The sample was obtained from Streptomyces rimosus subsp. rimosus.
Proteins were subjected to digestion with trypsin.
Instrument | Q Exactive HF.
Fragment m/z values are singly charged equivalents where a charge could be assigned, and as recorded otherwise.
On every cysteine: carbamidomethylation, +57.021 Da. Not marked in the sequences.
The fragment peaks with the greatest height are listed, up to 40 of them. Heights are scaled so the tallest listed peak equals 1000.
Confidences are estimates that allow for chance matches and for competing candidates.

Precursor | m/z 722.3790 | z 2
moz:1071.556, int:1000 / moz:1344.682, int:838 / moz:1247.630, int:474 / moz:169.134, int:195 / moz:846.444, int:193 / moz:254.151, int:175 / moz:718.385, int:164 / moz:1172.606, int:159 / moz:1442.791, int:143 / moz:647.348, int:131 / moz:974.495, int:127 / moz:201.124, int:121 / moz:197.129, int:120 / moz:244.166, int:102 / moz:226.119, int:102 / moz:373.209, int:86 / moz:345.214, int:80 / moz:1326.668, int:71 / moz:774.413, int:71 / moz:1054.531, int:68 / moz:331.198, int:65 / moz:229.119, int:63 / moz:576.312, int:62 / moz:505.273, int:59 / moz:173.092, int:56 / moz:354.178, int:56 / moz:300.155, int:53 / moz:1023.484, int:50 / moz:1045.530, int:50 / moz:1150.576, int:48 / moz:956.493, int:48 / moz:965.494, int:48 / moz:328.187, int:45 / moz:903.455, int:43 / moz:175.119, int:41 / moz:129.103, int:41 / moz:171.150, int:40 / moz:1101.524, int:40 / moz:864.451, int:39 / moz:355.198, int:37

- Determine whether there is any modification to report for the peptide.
  No, there is none to report.

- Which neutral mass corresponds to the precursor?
  Computed: 1442.743 Da. Method: (m/z − 1.00728) × 2.

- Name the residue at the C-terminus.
  R (arginine).

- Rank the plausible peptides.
  ATVTPQQAAATATGR, very high

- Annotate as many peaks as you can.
  * 173.092 = b2
* 175.119 = y1
* 201.124 = int(TV)
* 226.119 = int(PQ)
* 244.166 = a3
* 254.151 = b3-H2O
* 345.214 = a4
* 354.178 = int(PQQ)
* 355.198 = b4-H2O
* 373.209 = b4
* 505.273 = y5
* 576.312 = y6
* 647.348 = y7
* 718.385 = y8
* 846.444 = y9
* 956.493 = y10-H2O
* 974.495 = y10
* 1054.531 = y11-NH3
* 1071.556 = y11
* 1172.606 = y12

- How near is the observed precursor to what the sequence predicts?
  From the calculated m/z, 722.3812, an error of -3.0 ppm follows.

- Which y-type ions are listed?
  y1, y5, y6, y7, y8, y9, y10, y11 and y12.

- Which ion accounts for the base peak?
  The m/z 1071.556 peak is y11, meaning the last 11 residues (PQQAAATATGR), charge 1+.